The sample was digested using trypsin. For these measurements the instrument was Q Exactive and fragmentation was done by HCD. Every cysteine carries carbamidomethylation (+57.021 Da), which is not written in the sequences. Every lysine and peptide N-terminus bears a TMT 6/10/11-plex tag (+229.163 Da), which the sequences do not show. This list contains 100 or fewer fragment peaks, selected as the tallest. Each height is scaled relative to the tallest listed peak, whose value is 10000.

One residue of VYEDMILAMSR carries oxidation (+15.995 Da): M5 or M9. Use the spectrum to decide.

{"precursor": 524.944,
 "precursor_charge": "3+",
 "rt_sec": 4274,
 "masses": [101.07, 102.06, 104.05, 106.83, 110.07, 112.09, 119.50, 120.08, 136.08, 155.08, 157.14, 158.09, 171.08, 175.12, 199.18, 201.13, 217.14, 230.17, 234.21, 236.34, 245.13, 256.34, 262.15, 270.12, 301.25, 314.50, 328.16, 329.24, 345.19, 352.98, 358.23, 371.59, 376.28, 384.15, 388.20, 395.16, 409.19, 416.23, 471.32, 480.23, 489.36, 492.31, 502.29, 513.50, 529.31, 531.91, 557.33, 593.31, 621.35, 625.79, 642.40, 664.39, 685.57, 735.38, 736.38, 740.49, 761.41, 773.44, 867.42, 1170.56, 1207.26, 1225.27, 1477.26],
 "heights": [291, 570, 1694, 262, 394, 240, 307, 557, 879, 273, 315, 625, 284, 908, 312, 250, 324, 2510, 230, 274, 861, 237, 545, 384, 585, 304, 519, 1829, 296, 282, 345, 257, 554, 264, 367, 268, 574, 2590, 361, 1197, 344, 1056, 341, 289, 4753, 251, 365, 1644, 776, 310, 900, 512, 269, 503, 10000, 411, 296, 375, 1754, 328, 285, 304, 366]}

Placement on M9 fits y4+ at 480.23, y5+ at 593.31 and b5+ at 867.42; placement on M5 does not. Localized to M9: VYEDMILAM[+15.9949]SR.

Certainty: firm
What each peak is:
102.06  immonium E
104.05  immonium M
112.09  immonium R-NH3
136.08  immonium Y
158.09  y1-NH3+
175.12  y1+
230.17  tag ion
245.13  y2-NH3+
262.15  y2+
301.25  a1+
329.24  b1+
345.19  y6-NH3++
409.19  y3+
416.23  y4-CH4SO+
480.23  y4+
492.31  b2+
529.31  y5-CH4SO+
593.31  y5+
621.35  b3+
642.40  y6-CH4SO+
736.38  b4+
773.44  y7-CH4SO+
867.42  b5+